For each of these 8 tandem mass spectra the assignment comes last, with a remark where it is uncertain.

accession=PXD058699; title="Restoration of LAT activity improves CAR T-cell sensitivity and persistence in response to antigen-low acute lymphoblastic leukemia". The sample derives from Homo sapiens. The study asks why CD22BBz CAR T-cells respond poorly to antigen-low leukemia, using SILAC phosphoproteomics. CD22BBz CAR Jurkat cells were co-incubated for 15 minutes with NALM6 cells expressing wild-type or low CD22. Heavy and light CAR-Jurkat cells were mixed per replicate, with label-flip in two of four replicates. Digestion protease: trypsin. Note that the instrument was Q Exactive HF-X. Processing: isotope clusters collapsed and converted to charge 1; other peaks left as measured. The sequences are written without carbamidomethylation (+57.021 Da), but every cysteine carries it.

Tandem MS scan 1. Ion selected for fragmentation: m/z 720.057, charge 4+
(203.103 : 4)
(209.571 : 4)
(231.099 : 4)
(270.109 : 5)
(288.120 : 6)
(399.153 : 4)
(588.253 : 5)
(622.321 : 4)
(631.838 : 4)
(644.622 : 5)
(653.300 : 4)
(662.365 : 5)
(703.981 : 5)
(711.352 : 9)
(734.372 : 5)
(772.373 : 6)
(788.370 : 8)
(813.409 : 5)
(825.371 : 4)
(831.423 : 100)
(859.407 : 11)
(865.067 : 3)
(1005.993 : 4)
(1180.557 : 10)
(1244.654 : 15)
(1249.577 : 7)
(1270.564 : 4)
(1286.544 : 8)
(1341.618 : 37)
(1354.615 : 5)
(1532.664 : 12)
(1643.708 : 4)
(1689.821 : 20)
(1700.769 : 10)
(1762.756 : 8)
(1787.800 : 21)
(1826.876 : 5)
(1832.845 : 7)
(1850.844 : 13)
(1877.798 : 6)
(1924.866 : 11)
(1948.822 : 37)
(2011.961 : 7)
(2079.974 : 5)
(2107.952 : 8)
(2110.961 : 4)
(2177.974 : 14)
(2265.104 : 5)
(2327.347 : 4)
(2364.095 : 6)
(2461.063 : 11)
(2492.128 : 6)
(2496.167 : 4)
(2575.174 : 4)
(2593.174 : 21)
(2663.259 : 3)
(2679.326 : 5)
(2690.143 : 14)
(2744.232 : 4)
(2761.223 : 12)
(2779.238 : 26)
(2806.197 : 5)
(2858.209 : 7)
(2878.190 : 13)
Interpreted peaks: 203.10 internal-TE-CO, 231.10 internal-TE, 270.11 b3-H2O, 288.12 b3, 399.15 b4-H2O, 734.37 y8, 813.41 y9-H2O, 831.42 y9, 1005.99 y20-H3PO4²⁺, 1286.54 y24-H2O²⁺, 1354.62 y26-H3PO4²⁺, 1689.82 y17-H3PO4, 1700.77 y16, 1787.80 y17, 1826.88 y18-H3PO4, 1924.87 y18, 1948.82 b18-H3PO4, 2177.97 y21-H3PO4, 2461.06 y23, 2492.13 y24-H3PO4, 2593.17 y25-H3PO4, 2806.20 y26
First choice: ADTEGKS(+79.97)PSHSSSNRPFT(+79.97)PPTSTGGSK
P(correct): 35%
Competing matches: ADTEGKS(+79.97)PSHSS(+79.97)SNRPFTPPTSTGGSK (20%); ADTEGKS(+79.97)PSHSSS(+79.97)NRPFTPPTSTGGSK (20%); ADTEGKS(+79.97)PSHS(+79.97)SSNRPFTPPTSTGGSK (10%)
The doubt is over which residue is modified.

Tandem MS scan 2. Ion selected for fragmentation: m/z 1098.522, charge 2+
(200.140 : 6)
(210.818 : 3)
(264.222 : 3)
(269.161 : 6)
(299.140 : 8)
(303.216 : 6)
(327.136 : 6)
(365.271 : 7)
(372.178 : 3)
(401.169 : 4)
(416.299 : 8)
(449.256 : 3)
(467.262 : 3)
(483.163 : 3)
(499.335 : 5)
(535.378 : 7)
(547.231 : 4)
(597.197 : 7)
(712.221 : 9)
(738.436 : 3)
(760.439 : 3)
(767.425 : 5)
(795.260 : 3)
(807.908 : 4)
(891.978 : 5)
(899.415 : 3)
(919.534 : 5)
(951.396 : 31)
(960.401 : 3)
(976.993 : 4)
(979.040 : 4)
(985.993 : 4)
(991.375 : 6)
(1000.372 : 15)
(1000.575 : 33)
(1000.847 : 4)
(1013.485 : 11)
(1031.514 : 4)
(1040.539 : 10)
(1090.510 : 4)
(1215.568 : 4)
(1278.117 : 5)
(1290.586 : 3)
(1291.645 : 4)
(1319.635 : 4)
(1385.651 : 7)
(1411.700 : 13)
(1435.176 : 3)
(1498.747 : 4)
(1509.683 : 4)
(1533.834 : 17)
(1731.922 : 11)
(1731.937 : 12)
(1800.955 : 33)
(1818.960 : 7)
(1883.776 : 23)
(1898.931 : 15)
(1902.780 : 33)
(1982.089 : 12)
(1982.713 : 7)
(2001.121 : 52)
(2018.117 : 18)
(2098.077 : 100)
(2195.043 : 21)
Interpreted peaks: 200.14 b2, 269.16 b3-H3PO4, 303.22 y2, 416.30 y3, 467.26 b5-H3PO4, 499.34 y4-H3PO4, 547.23 b5-H2O, 767.43 y14-H3PO4²⁺, 807.91 y14-NH3²⁺, 919.53 y8-H3PO4, 1533.83 y14-H3PO4, 1731.92 y16-H3PO4, 1898.93 y17-H3PO4
First choice: AKS(+79.97)PTPESSTIASYVT(+79.97)LRK
P(correct): 65%
Competing matches: AKS(+79.97)PTPESSTIAS(+79.97)YVTLRK (20%)
The doubt is over which residue is modified.

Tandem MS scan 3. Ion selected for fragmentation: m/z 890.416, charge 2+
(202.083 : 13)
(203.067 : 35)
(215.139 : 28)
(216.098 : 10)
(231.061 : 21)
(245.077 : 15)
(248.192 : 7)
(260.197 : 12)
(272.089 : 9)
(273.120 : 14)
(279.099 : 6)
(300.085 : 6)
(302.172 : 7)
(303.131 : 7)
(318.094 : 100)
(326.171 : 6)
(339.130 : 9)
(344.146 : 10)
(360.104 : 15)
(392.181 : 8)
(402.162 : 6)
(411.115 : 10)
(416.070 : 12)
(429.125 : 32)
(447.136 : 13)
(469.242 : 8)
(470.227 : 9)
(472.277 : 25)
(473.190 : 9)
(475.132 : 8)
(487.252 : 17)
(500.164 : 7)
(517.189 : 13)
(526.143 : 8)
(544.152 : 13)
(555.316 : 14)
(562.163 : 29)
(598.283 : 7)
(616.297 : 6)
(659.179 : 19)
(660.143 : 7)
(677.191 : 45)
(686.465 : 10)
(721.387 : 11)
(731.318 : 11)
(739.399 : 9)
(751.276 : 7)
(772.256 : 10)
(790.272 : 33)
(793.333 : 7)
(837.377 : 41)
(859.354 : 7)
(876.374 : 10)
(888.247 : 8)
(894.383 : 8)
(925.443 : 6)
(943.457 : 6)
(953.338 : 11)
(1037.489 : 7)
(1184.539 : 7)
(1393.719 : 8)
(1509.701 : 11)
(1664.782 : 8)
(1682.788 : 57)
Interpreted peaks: 260.20 y2, 472.28 y4, 555.32 y5-H3PO4, 739.40 y7-H3PO4, 837.38 y7, 925.44 b10-H2O, 943.46 b10, 1037.49 y9, 1184.54 y10, 1509.70 y13
First choice: AAAGPLDM(+15.99)SLPST(+79.97)PDIK
P(correct): 85%
Competing matches: AAAGPLDM(+15.99)SLPS(+79.97)TPDIK (5%)
The doubt is over which residue is modified.
Formula: C73H123N18O29PS | Calculated monoisotopic mass: 1778.8162 Da | Bonds covered: 6 of 16 | Order not fixed by the main ion series: A1-G4, P5-D7, S9-L10, P11-T13, P14-D15, I16-K17

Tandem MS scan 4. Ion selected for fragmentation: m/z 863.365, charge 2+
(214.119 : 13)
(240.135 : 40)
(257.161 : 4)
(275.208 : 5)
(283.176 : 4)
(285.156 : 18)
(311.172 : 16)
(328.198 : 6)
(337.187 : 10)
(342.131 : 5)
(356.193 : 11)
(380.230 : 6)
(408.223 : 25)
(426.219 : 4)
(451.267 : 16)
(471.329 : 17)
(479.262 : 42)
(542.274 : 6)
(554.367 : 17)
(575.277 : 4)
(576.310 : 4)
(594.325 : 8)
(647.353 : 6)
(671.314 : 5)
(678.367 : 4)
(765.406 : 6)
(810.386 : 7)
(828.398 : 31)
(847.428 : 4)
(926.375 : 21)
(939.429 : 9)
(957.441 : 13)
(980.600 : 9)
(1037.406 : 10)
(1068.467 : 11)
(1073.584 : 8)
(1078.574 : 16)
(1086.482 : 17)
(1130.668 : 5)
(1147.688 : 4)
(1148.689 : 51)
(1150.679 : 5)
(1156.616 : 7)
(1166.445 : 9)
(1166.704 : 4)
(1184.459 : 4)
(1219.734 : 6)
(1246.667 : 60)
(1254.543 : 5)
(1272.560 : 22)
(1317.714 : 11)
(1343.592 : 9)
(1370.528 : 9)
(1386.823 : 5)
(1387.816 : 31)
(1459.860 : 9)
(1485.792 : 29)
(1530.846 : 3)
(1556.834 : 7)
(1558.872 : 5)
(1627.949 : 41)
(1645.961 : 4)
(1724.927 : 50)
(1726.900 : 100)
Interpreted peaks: 214.12 b3, 257.16 a4, 285.16 b4, 328.20 a5, 356.19 b5, 542.27 b6, 671.31 b7, 828.40 y9-H3PO4, 926.38 y9, 957.44 y10-H3PO4, 1037.41 y10-H2O, 1086.48 y11-H3PO4, 1166.45 y11-H2O, 1184.46 y11, 1272.56 y12-H3PO4, 1343.59 y13-H3PO4, 1370.53 y12
First choice: AAAAAWEEPSSGNGT(+79.97)AR
P(correct): 55%
Competing matches: AAAAAWEEPSS(+79.97)GNGTAR (15%); AAAAAWEEPS(+79.97)SGNGTAR (15%)
The doubt is over which residue is modified.

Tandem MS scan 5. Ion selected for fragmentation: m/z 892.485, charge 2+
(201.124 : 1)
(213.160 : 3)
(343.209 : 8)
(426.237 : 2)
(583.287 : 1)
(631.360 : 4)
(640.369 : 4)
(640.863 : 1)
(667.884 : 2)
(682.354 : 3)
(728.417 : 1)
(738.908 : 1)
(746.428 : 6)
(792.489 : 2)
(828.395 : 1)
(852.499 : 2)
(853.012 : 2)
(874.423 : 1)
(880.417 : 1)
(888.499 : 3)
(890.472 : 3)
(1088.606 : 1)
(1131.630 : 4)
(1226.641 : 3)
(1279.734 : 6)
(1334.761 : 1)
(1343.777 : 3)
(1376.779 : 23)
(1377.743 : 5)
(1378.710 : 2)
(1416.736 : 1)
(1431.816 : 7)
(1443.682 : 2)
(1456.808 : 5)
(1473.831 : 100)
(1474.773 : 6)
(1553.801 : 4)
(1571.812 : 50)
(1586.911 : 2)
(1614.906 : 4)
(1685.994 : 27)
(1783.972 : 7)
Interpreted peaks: 213.16 b2, 343.21 y3, 583.29 internal-PPPAGY, 640.37 y12-H3PO4²⁺, 792.49 y7-H3PO4, 1279.73 y12-H3PO4, 1343.78 b13-H3PO4, 1376.78 y13-H3PO4, 1473.83 y14-H3PO4, 1553.80 y14-H2O, 1571.81 y14, 1586.91 y15-H3PO4, 1783.97 precursor
First choice: VLPPPAGYVPIRT(+79.97)PAR
P(correct): 90%
Competing matches: -
Formula: C80H131N22O22P | Calculated monoisotopic mass: 1782.9546 Da | Bonds covered: 2 of 15 | Order not fixed by the main ion series: V1-L2, P3-T13, P14-R16

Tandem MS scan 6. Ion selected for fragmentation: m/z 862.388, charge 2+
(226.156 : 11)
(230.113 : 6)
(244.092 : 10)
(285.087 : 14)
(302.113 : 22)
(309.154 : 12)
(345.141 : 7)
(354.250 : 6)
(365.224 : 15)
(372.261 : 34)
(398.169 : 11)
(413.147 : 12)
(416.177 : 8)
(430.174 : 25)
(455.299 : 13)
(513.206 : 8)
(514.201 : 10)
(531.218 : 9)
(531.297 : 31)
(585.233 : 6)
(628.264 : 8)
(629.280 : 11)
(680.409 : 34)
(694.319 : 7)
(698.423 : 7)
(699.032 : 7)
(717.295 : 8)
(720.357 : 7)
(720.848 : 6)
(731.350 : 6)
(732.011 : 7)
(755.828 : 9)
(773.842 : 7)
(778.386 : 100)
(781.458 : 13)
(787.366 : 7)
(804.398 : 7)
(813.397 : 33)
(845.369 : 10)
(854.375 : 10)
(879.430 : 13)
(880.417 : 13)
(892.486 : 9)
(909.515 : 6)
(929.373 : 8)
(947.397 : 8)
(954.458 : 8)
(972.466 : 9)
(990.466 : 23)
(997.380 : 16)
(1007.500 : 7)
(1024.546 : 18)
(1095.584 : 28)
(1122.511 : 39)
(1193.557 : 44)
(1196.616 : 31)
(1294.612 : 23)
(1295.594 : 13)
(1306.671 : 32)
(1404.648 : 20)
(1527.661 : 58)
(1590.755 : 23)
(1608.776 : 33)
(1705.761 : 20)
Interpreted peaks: 226.16 internal-PK, 230.11 internal-QT, 244.09 internal-DQ, 302.11 b2, 345.14 internal-DQT, 354.25 y3-H2O, 372.26 y3, 413.15 b3-NH3, 416.18 internal-DQTA, 430.17 b3, 455.30 y4-H3PO4, 513.21 b4-H2O, 514.20 b4-NH3, 531.22 b4, 585.23 b5-NH3, 680.41 y7-H3PO4, 717.30 b6, 720.36 y14-H3PO4²⁺, 778.39 y7, 781.46 y8-H3PO4, 813.40 precursor-H3PO4²⁺, 879.43 y8, 909.52 y9-H3PO4, 929.37 b8-NH3, 990.47 y9-NH3, 1007.50 y9, 1024.55 y10-H3PO4, 1095.58 y11-H3PO4, 1122.51 y10, 1193.56 y11, 1196.62 y12-H3PO4, 1294.61 y12, 1404.65 y13-H2O
First choice: WDQTADQTPGAT(+79.97)PKK
P(correct): 99%
Competing matches: -
Formula: C71H111N20O28P | Calculated monoisotopic mass: 1722.7614 Da | Bonds covered: 8 of 14 | Order not fixed by the main ion series: W1-D2, P9-T12, P13-K15

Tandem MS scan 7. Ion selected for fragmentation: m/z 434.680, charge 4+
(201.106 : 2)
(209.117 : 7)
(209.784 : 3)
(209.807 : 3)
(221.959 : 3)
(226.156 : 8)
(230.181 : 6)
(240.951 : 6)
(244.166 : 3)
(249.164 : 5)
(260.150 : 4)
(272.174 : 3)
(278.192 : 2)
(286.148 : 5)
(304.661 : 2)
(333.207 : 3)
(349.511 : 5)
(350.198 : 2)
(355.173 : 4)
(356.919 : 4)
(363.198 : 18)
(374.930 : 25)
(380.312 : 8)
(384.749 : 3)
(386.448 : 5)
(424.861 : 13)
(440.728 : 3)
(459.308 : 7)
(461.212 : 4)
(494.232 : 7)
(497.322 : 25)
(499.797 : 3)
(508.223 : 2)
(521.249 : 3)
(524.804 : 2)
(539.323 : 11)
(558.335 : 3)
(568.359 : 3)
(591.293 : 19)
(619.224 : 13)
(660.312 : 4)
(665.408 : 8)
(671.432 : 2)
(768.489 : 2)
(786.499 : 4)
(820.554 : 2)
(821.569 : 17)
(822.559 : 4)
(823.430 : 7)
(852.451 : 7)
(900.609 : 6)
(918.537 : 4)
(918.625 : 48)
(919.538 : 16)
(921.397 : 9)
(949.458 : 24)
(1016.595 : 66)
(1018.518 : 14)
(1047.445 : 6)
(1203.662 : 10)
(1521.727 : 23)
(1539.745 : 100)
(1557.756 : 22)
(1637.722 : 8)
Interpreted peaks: 260.15 b4-H3PO4²⁺, 363.20 y3, 440.73 b7-H3PO4²⁺, 494.23 y4, 591.29 y5, 660.31 y6-H3PO4, 1047.45 b8-H3PO4
First choice: RRHS(+79.97)HSHS(+79.97)PMSTR
P(correct): 60%
Competing matches: RRHSHS(+79.97)HS(+79.97)PMSTR (25%); RRHS(+79.97)HS(+79.97)HSPMSTR (5%)
The doubt is over which residue is modified.

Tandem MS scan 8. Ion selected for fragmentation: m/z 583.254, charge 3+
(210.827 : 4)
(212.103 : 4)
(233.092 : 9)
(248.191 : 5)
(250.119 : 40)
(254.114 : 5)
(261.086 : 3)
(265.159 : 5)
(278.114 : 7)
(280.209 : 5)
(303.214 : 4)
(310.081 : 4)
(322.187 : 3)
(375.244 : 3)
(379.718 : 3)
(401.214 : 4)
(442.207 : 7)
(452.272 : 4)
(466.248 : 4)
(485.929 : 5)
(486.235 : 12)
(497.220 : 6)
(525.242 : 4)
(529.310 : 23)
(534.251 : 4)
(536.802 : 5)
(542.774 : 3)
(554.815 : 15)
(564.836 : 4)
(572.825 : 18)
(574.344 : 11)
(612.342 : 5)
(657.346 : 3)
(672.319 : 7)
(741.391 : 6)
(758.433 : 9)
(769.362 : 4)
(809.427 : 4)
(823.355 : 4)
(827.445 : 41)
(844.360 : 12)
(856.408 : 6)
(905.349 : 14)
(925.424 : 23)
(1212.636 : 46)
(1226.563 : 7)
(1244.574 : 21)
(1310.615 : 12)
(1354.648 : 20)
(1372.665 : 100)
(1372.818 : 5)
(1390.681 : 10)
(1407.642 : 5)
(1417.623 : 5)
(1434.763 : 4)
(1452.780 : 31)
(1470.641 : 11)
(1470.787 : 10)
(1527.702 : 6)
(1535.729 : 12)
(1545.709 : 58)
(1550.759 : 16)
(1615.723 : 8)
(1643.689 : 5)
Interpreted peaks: 250.12 a2, 261.09 b2-NH3, 265.16 y4²⁺, 278.11 b2, 303.21 y2, 529.31 y4, 612.34 y5-H3PO4, 741.39 y6-H3PO4, 856.41 y7-H3PO4, 1212.64 y10-H3PO4, 1310.62 y10, 1372.67 y11-H3PO4, 1470.64 y11, 1535.73 y12-H3PO4
First choice: NYCSLRDET(+79.97)PERK
P(correct): 95%
Competing matches: -
Formula: C68H111N22O28PS | Calculated monoisotopic mass: 1746.7396 Da | Bonds covered: 4 of 12 | Order not fixed by the main ion series: N1-Y2, S4-T9, P10-E11, R12-K13